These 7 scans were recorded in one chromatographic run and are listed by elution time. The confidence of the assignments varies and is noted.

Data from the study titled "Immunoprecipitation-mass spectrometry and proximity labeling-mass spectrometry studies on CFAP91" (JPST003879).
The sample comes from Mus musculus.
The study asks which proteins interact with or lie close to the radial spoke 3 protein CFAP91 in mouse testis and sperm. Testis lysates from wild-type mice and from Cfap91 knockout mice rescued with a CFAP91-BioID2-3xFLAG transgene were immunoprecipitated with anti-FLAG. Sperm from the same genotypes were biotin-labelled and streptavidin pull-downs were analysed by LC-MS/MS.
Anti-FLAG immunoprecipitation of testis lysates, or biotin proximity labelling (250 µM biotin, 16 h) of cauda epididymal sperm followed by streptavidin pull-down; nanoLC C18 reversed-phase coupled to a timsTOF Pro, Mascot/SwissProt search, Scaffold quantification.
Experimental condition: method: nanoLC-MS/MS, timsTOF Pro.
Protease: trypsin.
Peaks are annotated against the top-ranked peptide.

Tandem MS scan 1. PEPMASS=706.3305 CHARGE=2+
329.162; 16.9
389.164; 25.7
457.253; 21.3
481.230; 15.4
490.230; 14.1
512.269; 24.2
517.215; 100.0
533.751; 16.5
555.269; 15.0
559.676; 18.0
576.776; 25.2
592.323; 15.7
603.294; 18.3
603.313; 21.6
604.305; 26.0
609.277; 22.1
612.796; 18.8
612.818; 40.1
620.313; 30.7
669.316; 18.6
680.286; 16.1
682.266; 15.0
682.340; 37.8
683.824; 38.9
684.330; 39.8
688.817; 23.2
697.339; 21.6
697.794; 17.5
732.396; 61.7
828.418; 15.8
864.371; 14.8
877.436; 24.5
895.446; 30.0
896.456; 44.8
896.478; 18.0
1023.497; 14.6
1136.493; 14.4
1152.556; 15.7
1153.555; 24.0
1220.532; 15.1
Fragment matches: 517.215 = b4 | 732.396 = y6 | 895.446 = y7 | 604.305 = y5 | 576.776 = y9++ | 877.436 = y7-H2O | 512.269 = y8++ | 603.294 = y10-H2O++ | 1152.556 = y9 | 1023.497 = y8 | 1136.493 = b9
Proposed peptides:
* [Carbamidomethyl]-MAEQYKEQAEK - 55%
* M[Carbamidomethyl]AEQYKEQAEK - 15%

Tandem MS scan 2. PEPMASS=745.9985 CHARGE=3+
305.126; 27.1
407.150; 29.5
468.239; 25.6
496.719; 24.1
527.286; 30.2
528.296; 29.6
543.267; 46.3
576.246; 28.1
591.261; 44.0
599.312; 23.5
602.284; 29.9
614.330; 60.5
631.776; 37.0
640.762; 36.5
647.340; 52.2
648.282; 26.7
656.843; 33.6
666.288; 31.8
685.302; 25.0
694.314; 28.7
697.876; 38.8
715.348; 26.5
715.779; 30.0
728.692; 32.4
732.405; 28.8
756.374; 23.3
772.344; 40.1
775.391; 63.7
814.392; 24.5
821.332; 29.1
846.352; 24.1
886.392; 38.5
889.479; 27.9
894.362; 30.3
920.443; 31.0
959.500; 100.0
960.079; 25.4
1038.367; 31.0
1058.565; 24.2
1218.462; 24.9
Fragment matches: -
Proposed peptides: no confident match

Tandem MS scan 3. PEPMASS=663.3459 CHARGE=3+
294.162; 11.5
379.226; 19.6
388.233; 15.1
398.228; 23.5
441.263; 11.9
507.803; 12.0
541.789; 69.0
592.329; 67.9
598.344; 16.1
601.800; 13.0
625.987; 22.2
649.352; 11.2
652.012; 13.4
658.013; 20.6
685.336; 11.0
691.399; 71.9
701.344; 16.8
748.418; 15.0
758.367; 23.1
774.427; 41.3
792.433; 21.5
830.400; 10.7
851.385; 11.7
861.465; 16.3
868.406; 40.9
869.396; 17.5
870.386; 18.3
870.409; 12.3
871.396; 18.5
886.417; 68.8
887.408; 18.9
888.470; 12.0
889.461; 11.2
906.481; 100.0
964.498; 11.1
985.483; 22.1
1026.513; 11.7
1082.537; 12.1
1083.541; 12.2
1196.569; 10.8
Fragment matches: 906.481 = b8 | 691.399 = b6 | 886.417 = y7 | 592.329 = b5 | 774.427 = b7-H2O | 868.406 = y7-H2O | 758.367 = y6 | 985.483 = y8 | 792.433 = b7 | 869.396 = y7-NH3 | 1083.541 = y9 isotope | 1082.537 = y9 | 888.470 = b8-H2O | 889.461 = b8-NH3 | 685.336 = PVQC[Carbamidomethyl]SL internal | 1196.569 = y10
Proposed peptides:
* HLQVNVTNPVQC[Carbamidomethyl]SLH[Carbamidomethyl]GK - 35%

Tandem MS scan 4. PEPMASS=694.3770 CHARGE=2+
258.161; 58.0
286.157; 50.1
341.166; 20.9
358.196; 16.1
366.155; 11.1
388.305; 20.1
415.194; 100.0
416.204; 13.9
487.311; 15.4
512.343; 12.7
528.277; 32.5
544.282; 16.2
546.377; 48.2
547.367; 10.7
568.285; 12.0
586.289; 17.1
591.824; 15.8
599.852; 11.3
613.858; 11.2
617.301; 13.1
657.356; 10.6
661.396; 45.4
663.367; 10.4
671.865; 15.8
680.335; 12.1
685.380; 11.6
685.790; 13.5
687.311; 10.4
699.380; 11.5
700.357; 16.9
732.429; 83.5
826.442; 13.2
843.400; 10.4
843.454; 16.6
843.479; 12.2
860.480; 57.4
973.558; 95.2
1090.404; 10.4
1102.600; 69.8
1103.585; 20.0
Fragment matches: -
Proposed peptides: unidentified

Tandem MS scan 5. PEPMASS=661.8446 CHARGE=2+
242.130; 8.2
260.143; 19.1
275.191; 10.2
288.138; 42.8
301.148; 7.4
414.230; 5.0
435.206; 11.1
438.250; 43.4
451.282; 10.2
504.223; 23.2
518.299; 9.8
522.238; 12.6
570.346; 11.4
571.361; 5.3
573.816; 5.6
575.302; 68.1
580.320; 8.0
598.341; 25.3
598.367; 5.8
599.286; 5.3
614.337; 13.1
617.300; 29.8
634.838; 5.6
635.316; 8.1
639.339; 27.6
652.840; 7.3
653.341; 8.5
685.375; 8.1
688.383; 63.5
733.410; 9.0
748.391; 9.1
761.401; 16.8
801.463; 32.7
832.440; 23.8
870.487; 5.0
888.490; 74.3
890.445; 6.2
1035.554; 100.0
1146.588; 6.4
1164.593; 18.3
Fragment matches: 1035.554 = y9 | 888.490 = y8 | 575.302 = y5 | 688.383 = y6 | 801.463 = y7 | 617.300 = b5-H2O | 1164.593 = y10 | 748.391 = b6 | 653.341 = p-H2O++ isotope | 635.316 = b5 | 652.840 = p-H2O++ | 1146.588 = y10-H2O | 870.487 = y8-H2O
Proposed peptides:
* [Carbamidomethyl]-TEFSIIHYAGK - 85%

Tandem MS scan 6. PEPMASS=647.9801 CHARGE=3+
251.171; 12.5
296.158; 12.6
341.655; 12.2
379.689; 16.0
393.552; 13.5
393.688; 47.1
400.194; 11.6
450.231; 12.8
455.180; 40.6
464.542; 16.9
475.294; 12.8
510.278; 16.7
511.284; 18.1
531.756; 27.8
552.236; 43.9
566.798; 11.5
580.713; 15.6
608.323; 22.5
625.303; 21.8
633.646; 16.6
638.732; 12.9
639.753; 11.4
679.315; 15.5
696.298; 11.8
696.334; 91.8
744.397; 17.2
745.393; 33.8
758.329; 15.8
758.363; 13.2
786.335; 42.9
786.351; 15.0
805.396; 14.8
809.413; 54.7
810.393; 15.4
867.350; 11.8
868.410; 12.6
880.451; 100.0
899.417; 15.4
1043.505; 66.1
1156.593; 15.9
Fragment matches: 880.451 = y8 | 696.334 = y6 | 1043.505 = y9 | 809.413 = y7 | 786.335 = b6 | 625.303 = y5 | 744.397 = y13++ | 1156.593 = y10 | 679.315 = y6-NH3 | 899.417 = b7 | 758.363 = b13-H2O++
Proposed peptides:
* [Carbamidomethyl]-HEMPPHIYAIADTAYR - 20%
* H[Carbamidomethyl]EMPPHIYAIADTAYR - 5%
* HEM[Carbamidomethyl]PPHIYAIADTAYR - 5%

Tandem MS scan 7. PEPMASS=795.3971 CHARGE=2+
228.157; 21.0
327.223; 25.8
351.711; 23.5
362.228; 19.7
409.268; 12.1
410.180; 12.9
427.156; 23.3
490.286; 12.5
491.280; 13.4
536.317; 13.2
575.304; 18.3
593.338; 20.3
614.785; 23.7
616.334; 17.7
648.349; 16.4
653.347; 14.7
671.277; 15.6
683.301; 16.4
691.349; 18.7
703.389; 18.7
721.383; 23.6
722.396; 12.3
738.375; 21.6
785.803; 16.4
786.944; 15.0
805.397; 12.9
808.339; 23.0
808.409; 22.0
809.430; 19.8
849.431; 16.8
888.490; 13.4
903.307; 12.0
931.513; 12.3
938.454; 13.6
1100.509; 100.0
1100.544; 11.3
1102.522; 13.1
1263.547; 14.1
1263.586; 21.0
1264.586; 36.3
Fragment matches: 1100.509 = y9 | 721.383 = y6 | 808.409 = y7 | 1263.586 = y10 | 593.338 = y5 | 703.389 = y6-H2O | 536.317 = y4
Proposed peptides:
* AGVVYYESQGFLEK - 90%